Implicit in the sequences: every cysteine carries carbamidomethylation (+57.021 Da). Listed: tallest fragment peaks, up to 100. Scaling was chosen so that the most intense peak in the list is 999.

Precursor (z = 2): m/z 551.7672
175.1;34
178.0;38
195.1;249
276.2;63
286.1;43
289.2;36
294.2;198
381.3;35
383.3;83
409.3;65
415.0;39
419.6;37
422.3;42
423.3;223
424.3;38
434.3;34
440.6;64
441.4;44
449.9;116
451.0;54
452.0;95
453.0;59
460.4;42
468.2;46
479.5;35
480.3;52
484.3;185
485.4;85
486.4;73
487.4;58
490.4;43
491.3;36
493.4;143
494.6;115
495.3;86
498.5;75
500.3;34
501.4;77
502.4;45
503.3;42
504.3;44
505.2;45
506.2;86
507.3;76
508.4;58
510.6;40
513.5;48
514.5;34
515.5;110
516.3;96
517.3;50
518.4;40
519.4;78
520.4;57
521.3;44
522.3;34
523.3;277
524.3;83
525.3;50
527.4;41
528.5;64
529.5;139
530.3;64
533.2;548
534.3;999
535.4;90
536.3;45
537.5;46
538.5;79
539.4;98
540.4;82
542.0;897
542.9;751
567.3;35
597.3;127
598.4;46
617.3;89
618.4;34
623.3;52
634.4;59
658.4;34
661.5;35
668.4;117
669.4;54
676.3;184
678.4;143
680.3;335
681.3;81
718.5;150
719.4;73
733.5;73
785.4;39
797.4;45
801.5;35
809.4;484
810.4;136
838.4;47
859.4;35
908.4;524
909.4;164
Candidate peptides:
* GHVEGAEFTR - 99%
Modifications: none; Monoisotopic mass: 1101.5203 Da; Intensity explained: 29%; Backbone bonds with an ion: 5 of 9; Source protein: ABC transporter domain-containing protein (A0A8W8HWB8); Protein positions: 780-789; Organism: Magallana gigas
Ion assignments: 533.2 b6-H2O+, 908.4 y8+, 809.4 y7+, 680.3 y6+, 523.3 y9++ or a6+, 195.1 b2+, 423.3 y3+ or b4+, 294.2 b3+, 909.4 y8+ M+1, 810.4 y7+ M+1, 681.3 y6+ M+1, 480.3 b5+, 623.3 y5+, 175.1 y1+

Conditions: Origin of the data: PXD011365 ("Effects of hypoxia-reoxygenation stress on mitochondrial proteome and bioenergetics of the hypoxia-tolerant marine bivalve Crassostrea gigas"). The sample material stems from Magallana gigas. Sample details: material: gill mitochondria; extract: phosphoprotein-enriched mitochondrial proteins. Digested with trypsin. Fragmentation was done with CID. MS2 resolution: low (0.5 m/z tolerance).